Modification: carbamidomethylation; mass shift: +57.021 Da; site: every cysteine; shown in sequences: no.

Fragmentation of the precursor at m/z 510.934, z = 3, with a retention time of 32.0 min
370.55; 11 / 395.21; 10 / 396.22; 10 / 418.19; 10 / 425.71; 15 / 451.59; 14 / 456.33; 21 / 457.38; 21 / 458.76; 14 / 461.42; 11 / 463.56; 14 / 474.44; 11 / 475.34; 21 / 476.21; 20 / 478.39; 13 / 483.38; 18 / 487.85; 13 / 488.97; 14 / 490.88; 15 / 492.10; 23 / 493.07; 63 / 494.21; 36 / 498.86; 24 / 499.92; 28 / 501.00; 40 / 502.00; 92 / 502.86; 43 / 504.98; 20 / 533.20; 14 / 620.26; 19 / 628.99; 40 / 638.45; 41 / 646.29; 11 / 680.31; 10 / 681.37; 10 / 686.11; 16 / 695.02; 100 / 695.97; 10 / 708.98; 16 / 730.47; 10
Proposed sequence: AALSRPDSLSDATAR
Confidence in the match: near certain
Next best: none
Formula: C62H107N21O24
Matched intensity: 26%
Backbone bonds with an ion: 6 of 14
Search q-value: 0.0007
Stretches of unproven order: S4-L9, A12-R15
Assignments: y4 (418.19), b9^2+ (456.33), b10^2+ (499.92), y5 (533.20), y6 (620.26), y12^2+ (638.45), y13^2+ (695.02), y14^2+ (730.47)

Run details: Protease used: trypsin. The peptide ions were fragmented by CID. MS2 resolution: low (0.5 m/z tolerance).